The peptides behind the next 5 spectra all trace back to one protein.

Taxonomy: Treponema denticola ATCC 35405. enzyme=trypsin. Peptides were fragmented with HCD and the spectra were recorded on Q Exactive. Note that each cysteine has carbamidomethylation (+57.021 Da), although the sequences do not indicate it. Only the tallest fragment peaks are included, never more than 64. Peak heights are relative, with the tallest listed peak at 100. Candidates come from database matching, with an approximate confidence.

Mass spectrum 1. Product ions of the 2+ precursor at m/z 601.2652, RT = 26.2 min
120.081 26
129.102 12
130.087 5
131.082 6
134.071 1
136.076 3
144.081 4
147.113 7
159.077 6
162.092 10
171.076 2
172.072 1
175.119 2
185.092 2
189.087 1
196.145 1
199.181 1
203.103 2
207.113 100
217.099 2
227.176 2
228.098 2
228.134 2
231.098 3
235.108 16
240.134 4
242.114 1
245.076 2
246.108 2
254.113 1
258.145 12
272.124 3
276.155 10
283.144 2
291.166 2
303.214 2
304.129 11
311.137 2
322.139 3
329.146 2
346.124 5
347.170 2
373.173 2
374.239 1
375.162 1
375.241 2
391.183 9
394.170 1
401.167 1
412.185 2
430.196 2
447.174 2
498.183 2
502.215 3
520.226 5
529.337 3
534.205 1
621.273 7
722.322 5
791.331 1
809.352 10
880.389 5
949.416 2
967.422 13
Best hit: SFSASTTEDEK - firm, 99%
Peak annotations: 147.113 [y1] | 276.155 [y2] | 391.183 [y3] | 520.226 [y4] | 621.273 [y5] | 311.137 [y5(2+)] | 722.322 [y6] | 809.352 [y7] | 880.389 [y8] | 967.422 [y9] | 235.108 [b2] | 322.139 [b3] | 129.102 [y1-18] | 130.087 [y1-17] | 258.145 [y2-18] | 373.173 [y3-18] | 502.215 [y4-18] | 949.416 [y9-18] | 217.099 [b2-18] | 304.129 [b3-18] | 207.113 [a2] | 131.082 [SA-28 internal] | 159.077 [SA internal] | 171.076 [ST-18 internal] | 185.092 [TT-18 internal] | 189.087 [ST internal] | 203.103 [TT internal] | 228.098 [SAS-18 internal] | 231.098 [TE internal] | 245.076 [ED internal] | 246.108 [SAS internal] | 346.124 [TED internal] | 447.174 [TTED internal] | 120.081 [imm(F)]

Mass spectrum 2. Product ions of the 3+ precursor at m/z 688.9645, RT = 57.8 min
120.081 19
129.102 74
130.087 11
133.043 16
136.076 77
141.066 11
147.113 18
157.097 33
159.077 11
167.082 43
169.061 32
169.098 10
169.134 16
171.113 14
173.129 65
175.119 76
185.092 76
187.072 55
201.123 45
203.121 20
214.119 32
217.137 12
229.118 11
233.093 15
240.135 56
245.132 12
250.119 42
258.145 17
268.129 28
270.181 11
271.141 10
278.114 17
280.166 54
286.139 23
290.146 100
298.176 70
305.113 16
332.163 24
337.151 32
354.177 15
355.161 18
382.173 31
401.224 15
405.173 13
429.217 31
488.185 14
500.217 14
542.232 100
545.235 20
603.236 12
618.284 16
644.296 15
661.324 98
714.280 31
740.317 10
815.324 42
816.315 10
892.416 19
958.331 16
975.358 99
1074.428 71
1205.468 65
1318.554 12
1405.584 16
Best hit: EGVNYPSIMVCTGDHDDR - firm, 99%
Peak annotations: 175.119 [y1] | 290.146 [y2] | 405.173 [y3] | 542.232 [y4] | 714.280 [y6] | 815.324 [y7] | 975.358 [y8] | 488.185 [y8(2+)] | 1074.428 [y9] | 1205.468 [y10] | 603.236 [y10(2+)] | 1318.554 [y11] | 1405.584 [y12] | 187.072 [b2] | 286.139 [b3] | 958.331 [y8-17] | 169.061 [b2-18] | 268.129 [b3-18] | 382.173 [b4-18] | 545.235 [b5-18] | 159.077 [a2] | 258.145 [a3] | 129.102 [GV-28 internal] | 157.097 [GV internal] | 167.082 [PS-18 internal] | 173.129 [SI-28 internal] | 185.092 [PS internal] | 201.123 [SI internal] | 214.119 [VN internal] | 217.137 [IM-28 internal] | 245.132 [IM internal] | 250.119 [NY-28 internal] | 271.141 [GVN internal] | 278.114 [NY internal] | 280.166 [PSI-18 internal] | 298.176 [PSI internal] | 332.163 [SIM internal] | 429.217 [PSIM internal] | 133.043 [imm(C(cam))] | 136.076 [imm(Y)]

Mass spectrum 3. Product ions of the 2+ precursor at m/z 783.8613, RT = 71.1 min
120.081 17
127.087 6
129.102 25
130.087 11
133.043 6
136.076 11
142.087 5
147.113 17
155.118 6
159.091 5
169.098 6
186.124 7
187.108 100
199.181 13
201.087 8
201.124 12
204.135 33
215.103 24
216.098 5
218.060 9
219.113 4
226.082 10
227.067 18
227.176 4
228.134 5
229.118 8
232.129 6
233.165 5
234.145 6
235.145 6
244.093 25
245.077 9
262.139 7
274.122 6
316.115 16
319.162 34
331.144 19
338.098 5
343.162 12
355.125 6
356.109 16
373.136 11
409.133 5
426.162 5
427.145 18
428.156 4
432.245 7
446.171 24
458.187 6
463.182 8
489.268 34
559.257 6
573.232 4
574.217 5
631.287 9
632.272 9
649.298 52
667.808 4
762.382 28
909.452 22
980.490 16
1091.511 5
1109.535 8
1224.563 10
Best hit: DVQDEAFICGLDGK - firm, 99%
Peak annotations: 147.113 [y1] | 204.135 [y2] | 319.162 [y3] | 432.245 [y4] | 489.268 [y5] | 649.298 [y6] | 762.382 [y7] | 909.452 [y8] | 980.490 [y9] | 1109.535 [y10] | 1224.563 [y11] | 215.103 [b2] | 343.162 [b3] | 458.187 [b4] | 129.102 [y1-18] | 130.087 [y1-17] | 186.124 [y2-18] | 631.287 [y6-18] | 632.272 [y6-17] | 1091.511 [y10-18] | 667.808 [y12-18(2+)] | 187.108 [a2] | 201.087 [EA internal] | 201.124 [LD-28 internal] | 216.098 [QD-28 internal] | 218.060 [CG internal] | 219.113 [AF internal] | 227.067 [DE-18 internal] | 228.134 [VQ internal] | 229.118 [LD internal] | 244.093 [QD internal] | 245.077 [DE internal] | 274.122 [IC internal] | 316.115 [DEA internal] | 331.144 [ICG internal] | 355.125 [QDE-18 internal] | 373.136 [QDE internal] | 446.171 [CGLD internal] | 463.182 [DEAF internal] | 120.081 [imm(F)] | 133.043 [imm(C(cam))]

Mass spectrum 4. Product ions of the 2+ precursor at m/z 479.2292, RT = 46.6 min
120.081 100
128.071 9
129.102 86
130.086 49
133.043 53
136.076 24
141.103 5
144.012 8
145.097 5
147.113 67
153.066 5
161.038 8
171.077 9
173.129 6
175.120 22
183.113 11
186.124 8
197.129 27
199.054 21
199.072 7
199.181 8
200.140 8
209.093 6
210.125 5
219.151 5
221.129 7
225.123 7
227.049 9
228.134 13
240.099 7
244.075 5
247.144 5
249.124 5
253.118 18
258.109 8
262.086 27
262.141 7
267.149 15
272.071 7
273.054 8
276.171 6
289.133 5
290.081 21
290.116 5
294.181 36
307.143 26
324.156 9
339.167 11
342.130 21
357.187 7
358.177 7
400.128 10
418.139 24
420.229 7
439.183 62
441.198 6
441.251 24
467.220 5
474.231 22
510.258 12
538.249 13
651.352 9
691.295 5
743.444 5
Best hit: CEQVFFK - firm, 99%
Peak annotations: 147.113 [y1] | 294.181 [y2] | 441.251 [y3] | 290.081 [b2] | 418.139 [b3] | 129.102 [y1-18] | 130.086 [y1-17] | 276.171 [y2-18] | 651.352 [y5-17] | 272.071 [b2-18] | 400.128 [b3-18] | 133.043 [a1] | 262.086 [a2] | 120.081 [imm(F)]

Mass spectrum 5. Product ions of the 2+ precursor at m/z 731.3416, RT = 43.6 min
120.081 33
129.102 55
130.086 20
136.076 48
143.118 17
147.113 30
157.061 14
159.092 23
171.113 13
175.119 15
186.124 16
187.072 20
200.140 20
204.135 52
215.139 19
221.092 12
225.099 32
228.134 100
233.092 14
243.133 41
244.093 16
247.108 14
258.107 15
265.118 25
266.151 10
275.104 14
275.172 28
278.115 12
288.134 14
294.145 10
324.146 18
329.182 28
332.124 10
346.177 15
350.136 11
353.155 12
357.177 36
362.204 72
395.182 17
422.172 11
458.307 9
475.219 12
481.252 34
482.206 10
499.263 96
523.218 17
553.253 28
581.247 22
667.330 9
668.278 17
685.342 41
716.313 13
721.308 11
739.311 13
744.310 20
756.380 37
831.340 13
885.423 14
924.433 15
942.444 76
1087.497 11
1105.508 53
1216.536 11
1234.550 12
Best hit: GGLEYGEAWHSAGK - firm, 99%
Peak annotations: 147.113 [y1] | 204.135 [y2] | 275.172 [y3] | 362.204 [y4] | 499.263 [y5] | 685.342 [y6] | 756.380 [y7] | 885.423 [y8] | 942.444 [y9] | 1105.508 [y10] | 553.253 [y10(2+)] | 1234.550 [y11] | 228.134 [b3] | 357.177 [b4] | 129.102 [y1-18] | 130.086 [y1-17] | 186.124 [y2-18] | 481.252 [y5-18] | 667.330 [y6-18] | 924.433 [y9-18] | 1087.497 [y10-18] | 1216.536 [y11-18] | 200.140 [a3] | 329.182 [a4] | 143.118 [GL-28 internal] | 171.113 [GL internal] | 187.072 [GE internal] | 215.139 [LE-28 internal] | 221.092 [YG internal] | 225.099 [HS internal] | 243.133 [LE internal] | 258.107 [GEA internal] | 324.146 [WH internal] | 332.124 [EYG-18 internal] | 350.136 [EYG internal] | 353.155 [HSAG internal] | 395.182 [AWH internal] | 136.076 [imm(Y)] | 159.092 [imm(W)]

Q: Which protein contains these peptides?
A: prolyl oligopeptidase (TDE_1195, Q73NF8).

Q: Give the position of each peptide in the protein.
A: SFSASTTEDEK (227-237), DVQDEAFICGLDGK (344-357), CEQVFFK (422-428), GGLEYGEAWHSAGK (490-503), EGVNYPSIMVCTGDHDDR (607-624).

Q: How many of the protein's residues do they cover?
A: Covered residues: 64/685 (9%).